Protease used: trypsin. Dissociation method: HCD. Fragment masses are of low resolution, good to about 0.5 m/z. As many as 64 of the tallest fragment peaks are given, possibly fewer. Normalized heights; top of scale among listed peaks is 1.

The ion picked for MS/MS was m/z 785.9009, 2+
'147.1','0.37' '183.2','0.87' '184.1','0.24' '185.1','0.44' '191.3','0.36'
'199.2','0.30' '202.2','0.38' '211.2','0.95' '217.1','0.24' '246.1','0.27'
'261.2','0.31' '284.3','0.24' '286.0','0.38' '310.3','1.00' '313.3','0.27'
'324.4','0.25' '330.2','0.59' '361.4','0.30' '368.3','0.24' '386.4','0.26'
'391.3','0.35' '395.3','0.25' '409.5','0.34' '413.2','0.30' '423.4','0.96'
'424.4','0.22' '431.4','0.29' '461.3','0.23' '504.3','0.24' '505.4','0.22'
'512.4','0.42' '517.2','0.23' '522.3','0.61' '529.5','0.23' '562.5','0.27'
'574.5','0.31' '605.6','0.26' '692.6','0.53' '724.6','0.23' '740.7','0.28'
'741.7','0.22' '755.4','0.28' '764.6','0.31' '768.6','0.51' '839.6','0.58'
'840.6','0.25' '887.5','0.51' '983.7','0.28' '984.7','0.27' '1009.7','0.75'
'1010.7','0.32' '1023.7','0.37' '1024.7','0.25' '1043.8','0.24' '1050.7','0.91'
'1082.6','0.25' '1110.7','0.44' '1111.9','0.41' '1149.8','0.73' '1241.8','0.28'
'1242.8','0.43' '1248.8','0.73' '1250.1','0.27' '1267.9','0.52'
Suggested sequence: DKPEDAVLDVQGIAT 40%
Annotation: y2 = 191.3; a3 = 313.3; y4 = 361.4; b7 = 755.4; b9 = 983.7; b10 = 1082.6